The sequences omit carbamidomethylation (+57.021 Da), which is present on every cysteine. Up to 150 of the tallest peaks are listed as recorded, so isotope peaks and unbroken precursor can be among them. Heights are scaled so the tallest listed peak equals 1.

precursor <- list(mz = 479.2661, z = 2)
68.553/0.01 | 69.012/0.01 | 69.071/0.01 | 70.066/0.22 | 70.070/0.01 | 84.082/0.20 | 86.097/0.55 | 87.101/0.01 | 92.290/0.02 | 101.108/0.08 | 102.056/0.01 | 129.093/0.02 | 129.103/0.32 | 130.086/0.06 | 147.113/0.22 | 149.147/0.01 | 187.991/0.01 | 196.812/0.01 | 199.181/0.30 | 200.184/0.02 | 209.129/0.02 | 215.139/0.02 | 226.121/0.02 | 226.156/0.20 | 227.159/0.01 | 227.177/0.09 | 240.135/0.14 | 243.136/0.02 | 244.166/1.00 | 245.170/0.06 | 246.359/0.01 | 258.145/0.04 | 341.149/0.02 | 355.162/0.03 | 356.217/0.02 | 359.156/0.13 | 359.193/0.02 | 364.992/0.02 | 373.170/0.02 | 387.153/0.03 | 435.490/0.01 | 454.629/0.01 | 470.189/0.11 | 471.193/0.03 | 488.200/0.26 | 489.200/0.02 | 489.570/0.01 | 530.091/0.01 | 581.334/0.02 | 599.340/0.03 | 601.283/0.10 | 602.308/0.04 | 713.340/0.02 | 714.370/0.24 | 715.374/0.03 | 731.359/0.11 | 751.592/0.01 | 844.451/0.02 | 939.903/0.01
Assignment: IIEKDDPK
Posterior probability: 0.99
PTMs: none
Formula: C42H72N10O15
Observed mass: 956.518 Da
Peak assignments: 244.17: y2, 86.10: imm L/I, 129.10: y1-18, 199.18: a2, 488.20: internal EKDD, 714.37: b6, 70.07: imm P, 147.11: y1, 226.16: y2-18, 84.08: imm K-17, 240.14: internal EK-18, 359.16: internal KDD, 731.36: y6, 227.18: b2, 101.11: imm K, 130.09: y1-17, 245.17: y2 13C, 258.15: internal EK, 599.34: b5, 715.37: b6 13C, 355.16: internal EKD-18, 200.18: a2 13C, 489.20: internal EKDD 13C, 359.19: y3, 215.14: internal IE-28, 356.22: b3, 844.45: y7, 373.17: internal EKD, 581.33: b5-18, 243.14: internal IE, 102.06: imm E, 227.16: y2-18 13C, 87.10: imm L/I 13C

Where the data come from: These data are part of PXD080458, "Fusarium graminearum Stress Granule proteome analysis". Sample species: Fusarium graminearum. Experimental condition: extract: stress granule-enriched fraction. Protease: trypsin. Acquisition was done on Q Exactive.